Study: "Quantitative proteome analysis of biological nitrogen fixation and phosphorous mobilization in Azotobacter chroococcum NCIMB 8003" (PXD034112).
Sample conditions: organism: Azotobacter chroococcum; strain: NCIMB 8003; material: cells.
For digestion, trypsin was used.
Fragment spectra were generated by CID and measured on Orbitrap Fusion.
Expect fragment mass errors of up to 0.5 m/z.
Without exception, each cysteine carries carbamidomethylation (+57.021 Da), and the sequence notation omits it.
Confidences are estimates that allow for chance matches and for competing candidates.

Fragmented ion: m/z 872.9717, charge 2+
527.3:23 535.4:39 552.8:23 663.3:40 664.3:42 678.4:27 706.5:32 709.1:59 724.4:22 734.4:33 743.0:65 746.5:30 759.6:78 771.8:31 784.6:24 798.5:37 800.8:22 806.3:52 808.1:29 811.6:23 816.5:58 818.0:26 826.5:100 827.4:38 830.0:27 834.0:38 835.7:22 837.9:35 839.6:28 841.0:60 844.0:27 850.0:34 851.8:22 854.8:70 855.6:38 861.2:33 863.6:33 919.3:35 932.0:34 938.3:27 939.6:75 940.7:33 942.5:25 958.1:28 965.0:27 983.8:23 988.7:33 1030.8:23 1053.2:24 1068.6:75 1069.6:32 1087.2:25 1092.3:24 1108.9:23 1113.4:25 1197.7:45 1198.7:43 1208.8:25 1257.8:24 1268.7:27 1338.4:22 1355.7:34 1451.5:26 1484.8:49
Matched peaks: y6 at 826.5 | y7 at 939.6 | y8 at 1068.6 | y12^2+ at 743.0 | y13^2+ at 816.5 | b7 at 806.3 | y12 at 1484.8 | y9 at 1197.7 | y5 at 663.3 | y4 at 535.4 | y6 13C at 827.4 | y11 at 1355.7 | y7 13C at 940.7 | y8 13C at 1069.6 | y10 at 1268.7 | y11^2+ at 678.4
Ranking:
  IFESAEELYKLQFK (0.99)
Modifications: none
Theoretical neutral mass: 1743.9083 Da
Share of listed intensity explained: 34%
Bond coverage: 10 of 13
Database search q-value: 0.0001